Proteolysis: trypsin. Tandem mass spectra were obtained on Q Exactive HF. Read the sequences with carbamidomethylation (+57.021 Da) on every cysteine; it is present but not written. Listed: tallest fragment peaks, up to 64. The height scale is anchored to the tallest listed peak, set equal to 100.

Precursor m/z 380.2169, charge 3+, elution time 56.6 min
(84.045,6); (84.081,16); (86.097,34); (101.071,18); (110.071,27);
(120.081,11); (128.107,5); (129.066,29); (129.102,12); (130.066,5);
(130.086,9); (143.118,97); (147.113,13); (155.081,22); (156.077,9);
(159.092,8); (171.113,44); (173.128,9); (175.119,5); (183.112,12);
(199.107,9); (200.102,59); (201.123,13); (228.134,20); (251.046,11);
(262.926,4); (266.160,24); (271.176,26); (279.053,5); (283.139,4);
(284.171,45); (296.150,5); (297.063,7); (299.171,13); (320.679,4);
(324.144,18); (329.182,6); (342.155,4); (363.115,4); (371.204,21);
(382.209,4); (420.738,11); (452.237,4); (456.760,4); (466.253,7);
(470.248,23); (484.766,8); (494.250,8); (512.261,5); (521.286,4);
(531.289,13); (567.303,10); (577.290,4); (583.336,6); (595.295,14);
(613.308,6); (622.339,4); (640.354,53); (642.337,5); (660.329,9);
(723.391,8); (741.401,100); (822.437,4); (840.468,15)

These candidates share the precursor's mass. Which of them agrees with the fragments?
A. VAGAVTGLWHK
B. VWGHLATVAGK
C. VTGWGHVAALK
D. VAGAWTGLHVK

A: VAGAVTGLWHK. b and y ions matched to peaks: 14 for A, 1 for B, 2 for C and 7 for D.

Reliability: 0.99
Peak labels:
- y1, 147.11
- y2, 284.17
- y3, 470.25
- y4, 583.34
- y5, 640.35
- y5++, 320.68
- y6, 741.40
- y6++, 371.20
- y7, 840.47
- y7++, 420.74
- y9++, 484.77
- b2, 171.11
- b3, 228.13
- b4, 299.17
- y1-H2O, 129.10
- y1-NH3, 130.09
- y2-H2O, 266.16
- y3-H2O, 452.24
- y6-H2O, 723.39
- a2, 143.12
- a4, 271.18
- AG-CO internal, 101.07
- AG internal, 129.07
- VT-CO internal, 173.13
- VT-H2O internal, 183.11
- AGA internal, 200.10
- VT internal, 201.12
- WH-CO internal, 296.15
- WH internal, 324.14
- GAVT internal, 329.18
- GLWH internal, 494.25
- imm. K-NH3, 84.08
- imm. L/I, 86.10
- imm. H, 110.07
- imm. W, 159.09